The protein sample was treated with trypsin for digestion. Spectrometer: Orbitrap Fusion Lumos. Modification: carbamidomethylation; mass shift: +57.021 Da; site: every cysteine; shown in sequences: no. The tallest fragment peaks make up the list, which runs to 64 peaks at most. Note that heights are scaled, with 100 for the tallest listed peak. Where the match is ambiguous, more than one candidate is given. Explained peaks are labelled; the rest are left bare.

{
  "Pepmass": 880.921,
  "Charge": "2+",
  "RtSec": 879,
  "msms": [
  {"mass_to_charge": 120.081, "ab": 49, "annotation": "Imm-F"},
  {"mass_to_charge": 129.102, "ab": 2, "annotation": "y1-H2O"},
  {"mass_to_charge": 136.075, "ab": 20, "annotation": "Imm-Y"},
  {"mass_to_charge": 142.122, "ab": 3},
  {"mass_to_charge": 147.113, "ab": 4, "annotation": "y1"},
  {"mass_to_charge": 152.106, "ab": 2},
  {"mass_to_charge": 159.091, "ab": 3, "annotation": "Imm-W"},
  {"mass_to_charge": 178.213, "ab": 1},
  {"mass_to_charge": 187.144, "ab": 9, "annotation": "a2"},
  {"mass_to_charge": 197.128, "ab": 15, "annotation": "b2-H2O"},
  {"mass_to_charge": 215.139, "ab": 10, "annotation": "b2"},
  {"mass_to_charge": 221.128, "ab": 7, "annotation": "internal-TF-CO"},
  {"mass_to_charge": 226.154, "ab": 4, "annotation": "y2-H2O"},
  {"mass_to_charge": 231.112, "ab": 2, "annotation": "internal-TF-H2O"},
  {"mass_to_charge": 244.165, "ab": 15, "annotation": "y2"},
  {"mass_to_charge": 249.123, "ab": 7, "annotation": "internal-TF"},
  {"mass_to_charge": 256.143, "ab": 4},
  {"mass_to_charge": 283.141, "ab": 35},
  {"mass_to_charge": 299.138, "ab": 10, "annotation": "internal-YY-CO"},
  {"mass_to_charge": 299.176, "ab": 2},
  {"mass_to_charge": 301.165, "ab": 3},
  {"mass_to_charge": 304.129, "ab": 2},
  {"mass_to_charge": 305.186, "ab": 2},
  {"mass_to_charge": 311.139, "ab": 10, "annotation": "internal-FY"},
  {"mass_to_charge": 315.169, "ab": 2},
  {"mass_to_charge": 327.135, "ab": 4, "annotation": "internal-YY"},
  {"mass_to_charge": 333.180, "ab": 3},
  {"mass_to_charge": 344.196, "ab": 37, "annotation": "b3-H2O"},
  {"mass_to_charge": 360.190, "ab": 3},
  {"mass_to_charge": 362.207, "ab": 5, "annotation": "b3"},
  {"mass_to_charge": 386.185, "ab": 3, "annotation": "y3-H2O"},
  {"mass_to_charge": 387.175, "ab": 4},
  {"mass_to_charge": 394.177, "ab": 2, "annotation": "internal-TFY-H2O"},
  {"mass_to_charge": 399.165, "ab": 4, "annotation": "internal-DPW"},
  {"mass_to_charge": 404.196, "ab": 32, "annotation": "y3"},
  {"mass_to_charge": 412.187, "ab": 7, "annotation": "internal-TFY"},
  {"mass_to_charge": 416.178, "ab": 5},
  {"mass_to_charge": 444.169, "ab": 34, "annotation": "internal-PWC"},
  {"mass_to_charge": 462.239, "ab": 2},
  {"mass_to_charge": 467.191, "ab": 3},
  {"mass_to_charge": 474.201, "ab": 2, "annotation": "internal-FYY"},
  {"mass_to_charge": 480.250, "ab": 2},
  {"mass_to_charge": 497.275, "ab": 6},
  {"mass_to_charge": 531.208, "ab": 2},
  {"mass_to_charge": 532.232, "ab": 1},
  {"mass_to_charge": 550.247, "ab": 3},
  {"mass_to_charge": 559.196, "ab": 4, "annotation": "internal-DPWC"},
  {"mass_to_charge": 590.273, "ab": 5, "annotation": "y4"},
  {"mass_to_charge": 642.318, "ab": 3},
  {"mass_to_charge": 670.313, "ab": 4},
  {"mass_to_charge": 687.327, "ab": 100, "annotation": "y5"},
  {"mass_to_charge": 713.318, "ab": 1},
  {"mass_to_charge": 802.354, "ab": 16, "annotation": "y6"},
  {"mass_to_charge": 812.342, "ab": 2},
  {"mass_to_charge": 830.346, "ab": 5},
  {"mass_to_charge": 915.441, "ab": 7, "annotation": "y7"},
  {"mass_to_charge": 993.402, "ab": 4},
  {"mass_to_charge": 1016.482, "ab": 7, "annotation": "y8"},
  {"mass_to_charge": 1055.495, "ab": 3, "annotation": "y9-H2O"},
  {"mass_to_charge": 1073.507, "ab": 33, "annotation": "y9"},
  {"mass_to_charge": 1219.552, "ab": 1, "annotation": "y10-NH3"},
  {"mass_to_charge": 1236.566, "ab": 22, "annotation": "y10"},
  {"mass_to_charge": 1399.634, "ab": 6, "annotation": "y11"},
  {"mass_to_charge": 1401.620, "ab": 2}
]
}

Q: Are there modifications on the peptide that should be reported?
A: The answer is no.

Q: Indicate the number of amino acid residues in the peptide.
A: Residues: 14.

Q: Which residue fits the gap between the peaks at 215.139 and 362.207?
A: The match is phenylalanine (F): gap 147.068, residue mass 147.068.

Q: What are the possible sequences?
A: LTFYYGTIDPWCPK [very high]

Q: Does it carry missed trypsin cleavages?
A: No missed cleavages.

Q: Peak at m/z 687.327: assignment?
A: At m/z 687.327: y5, corresponding to the last 5 residues (PWCPK), charge 1+.

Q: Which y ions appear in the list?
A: y1, y2, y3, y4, y5, y6, y7, y8, y9, y10 and y11.